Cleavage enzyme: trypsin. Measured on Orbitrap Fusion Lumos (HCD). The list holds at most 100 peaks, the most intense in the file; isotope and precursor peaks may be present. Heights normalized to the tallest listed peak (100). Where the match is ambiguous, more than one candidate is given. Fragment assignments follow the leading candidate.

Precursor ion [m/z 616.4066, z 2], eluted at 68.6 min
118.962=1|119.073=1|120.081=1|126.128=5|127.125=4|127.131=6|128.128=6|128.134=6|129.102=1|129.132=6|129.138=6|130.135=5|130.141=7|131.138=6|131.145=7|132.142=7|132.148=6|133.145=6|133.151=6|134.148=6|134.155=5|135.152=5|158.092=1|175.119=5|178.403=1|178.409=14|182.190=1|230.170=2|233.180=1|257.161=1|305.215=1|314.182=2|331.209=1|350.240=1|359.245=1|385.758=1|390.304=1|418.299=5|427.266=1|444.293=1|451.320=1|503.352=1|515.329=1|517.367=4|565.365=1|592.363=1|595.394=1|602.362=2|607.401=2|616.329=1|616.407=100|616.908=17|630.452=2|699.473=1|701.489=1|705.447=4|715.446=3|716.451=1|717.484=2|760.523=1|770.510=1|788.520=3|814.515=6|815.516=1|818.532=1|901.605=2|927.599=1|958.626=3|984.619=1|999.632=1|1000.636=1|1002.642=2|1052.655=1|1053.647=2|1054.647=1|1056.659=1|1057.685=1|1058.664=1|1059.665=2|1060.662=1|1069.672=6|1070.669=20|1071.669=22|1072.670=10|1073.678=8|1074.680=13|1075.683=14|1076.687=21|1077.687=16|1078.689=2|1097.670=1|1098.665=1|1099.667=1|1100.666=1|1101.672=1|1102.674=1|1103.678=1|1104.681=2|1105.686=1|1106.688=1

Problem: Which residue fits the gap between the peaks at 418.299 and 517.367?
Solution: A residue mass of 99.068, that of valine (V), matches the observed gap of 99.068.

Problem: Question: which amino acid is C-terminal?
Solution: R = arginine.

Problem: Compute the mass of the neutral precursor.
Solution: Neutral mass: 1230.799 Da; formula: (m/z − 1.00728) × 2.

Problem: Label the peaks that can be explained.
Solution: y1 = 175.119; y3 = 331.209; y4 = 444.293; y5 = 515.329; y6 = 602.362; y7 = 715.446; y8 = 814.515; b1 = 418.299; b2 = 517.367; b3 = 630.452; b4 = 717.484; b5 = 788.520; b6 = 901.605; b7 = 958.626; b8 = 1057.685; y1-NH3 = 158.092; y2-NH3 = 257.161; y3-NH3 = 314.182; y4-NH3 = 427.266; b4-H2O = 699.473; b5-H2O = 770.510; a1 = 390.304; a5 = 760.523; precursor-H2O(2+) = 607.401; precursor(2+) = 616.407; cleaved tag = 305.215; reporter = 126.128; reporter = 127.125; reporter = 127.131; reporter = 128.128; reporter = 128.134; reporter = 129.132; reporter = 129.138; reporter = 130.135; reporter = 130.141; reporter = 131.138; reporter = 131.145; reporter = 132.142; reporter = 132.148; reporter = 133.145; reporter = 133.151; reporter = 134.148; reporter = 134.155; reporter = 135.152; precursor(2+)+i = 616.908; y7+i = 716.451; y8+i = 815.516

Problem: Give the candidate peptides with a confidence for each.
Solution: (+304.21)-LVISALGVR
Estimated confidence: 0.99
Could also be: none